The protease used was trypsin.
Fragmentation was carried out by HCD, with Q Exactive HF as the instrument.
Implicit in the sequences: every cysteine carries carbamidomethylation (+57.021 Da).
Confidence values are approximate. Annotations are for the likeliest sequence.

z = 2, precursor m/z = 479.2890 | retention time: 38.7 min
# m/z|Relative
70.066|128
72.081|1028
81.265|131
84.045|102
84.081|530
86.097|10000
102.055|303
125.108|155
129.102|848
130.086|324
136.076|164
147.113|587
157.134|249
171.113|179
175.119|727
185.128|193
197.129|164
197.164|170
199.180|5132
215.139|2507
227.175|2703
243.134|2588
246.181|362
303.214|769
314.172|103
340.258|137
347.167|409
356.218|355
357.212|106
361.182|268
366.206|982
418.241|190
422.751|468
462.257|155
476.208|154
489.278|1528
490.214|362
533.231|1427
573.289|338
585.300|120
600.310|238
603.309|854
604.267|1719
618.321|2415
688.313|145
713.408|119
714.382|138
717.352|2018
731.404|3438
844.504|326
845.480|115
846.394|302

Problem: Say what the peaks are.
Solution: 84.045 [immonium E-H2O], 84.081 [immonium K-NH3], 86.097 [immonium L/I], 102.055 [immonium E], 129.102 [y1-H2O], 130.086 [y1-NH3], 147.113 [y1], 199.180 [a2], 227.175 [b2], 303.214 [y2], 314.172 [int. LEA], 340.258 [b3], 366.206 [y6^2], 418.241 [y3], 422.751 [y7^2], 489.278 [y4], 600.310 [y5-H2O], 618.321 [y5], 714.382 [y6-NH3], 731.404 [y6]

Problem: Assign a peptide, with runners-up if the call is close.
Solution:
1) LLLEADRK (prob. 99%)
Looks chimeric with: LELAGEGDR, charge 2, m/z 480.24; its peaks: 175.119 [y1], 243.134 [b2], 347.167 [y3], 356.218 [b3], 476.208 [y4], 533.231 [y5], 604.267 [y6], 717.352 [y7], 846.394 [y8]